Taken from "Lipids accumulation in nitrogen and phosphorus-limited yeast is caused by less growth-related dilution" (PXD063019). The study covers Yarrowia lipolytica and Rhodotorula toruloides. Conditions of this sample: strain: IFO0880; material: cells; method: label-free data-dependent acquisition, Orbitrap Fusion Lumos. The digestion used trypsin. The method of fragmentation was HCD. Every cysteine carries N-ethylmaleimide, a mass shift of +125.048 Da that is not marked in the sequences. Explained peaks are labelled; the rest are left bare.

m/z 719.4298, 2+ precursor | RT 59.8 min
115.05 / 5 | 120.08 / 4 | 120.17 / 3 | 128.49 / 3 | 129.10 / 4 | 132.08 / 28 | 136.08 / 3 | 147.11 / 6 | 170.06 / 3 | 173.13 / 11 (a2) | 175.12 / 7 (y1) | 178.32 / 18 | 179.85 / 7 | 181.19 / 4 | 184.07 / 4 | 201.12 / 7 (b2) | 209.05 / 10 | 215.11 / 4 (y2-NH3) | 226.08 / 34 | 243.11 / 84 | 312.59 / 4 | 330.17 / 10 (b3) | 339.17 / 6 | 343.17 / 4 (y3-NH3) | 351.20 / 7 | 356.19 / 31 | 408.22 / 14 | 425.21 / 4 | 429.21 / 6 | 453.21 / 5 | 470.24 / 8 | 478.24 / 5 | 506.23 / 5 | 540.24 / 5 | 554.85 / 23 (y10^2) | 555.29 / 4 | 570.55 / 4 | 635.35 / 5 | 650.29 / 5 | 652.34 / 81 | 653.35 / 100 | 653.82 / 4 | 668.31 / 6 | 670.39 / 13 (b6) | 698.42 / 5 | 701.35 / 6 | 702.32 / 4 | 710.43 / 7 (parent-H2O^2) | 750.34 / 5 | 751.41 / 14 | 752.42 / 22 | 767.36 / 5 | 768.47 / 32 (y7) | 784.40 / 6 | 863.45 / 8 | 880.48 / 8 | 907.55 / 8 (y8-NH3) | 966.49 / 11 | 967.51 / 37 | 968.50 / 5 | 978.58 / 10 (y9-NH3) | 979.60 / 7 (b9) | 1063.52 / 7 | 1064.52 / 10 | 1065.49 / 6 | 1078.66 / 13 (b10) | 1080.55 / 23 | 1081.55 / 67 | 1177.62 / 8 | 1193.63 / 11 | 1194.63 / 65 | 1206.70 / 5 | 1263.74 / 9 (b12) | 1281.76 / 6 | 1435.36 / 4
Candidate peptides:
1. SLELARPVLVQGR, almost certain
Calculated mass: 1436.8463 Da; Error: -0.9 ppm; Matched intensity: 16%; Bond coverage: 6 of 12; Cleavage: one end was not made by the enzyme